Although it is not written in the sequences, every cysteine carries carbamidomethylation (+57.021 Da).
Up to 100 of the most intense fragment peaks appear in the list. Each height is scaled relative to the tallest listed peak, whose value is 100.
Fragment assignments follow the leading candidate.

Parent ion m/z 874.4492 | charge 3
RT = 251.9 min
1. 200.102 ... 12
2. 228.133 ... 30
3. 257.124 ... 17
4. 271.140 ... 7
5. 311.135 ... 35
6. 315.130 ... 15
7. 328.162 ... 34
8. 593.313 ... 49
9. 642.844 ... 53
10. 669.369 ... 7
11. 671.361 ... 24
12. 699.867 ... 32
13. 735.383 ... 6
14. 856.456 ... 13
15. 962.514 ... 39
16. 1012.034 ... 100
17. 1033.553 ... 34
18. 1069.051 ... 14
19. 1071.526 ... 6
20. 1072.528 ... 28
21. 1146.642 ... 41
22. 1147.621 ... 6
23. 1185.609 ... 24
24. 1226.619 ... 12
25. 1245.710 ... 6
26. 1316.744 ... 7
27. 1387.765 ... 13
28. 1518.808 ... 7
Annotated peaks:
y6+: 669.369
y9+ +GVH: 962.514
y10+ +A: 1033.553
y11+ +L: 1146.642
y12+ +V: 1245.710
y13+ +A: 1316.744
y14+ +A: 1387.765
y15+ +M: 1518.808
y19++: 1012.034
y20++ +N: 1069.051
b3+ +VAG: 228.133
internal-AGA: 200.102
internal-AGAD: 315.130
First choice: VAGADANPYLMMAAVLAGVHHGLTNK
Posterior probability: 0.90
Formula: C115H185N33O33S2; Mass error: +0.1 ppm; Share of listed intensity explained: 48%; Protein match: Glutamylpolyamine synthetase (spuI, Q88CJ6); Position in protein: 358-383; Organism: Pseudomonas putida; Observed mass: 2620.326 Da; Order not fixed by the main ion series: V1-G3, A4-A6, P8-M11, G18-H20, H21-K26

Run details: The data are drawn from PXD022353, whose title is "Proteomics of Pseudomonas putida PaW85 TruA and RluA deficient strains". The specimen is from Pseudomonas putida KT2440. Sample conditions: strain: PaW85 (KT2440 isogenic); material: whole cells; genotype: rluA deletion; medium: M9 glucose + casamino acids; time: mid-log phase. Proteins were digested with trypsin. Source instrument: LTQ Orbitrap XL.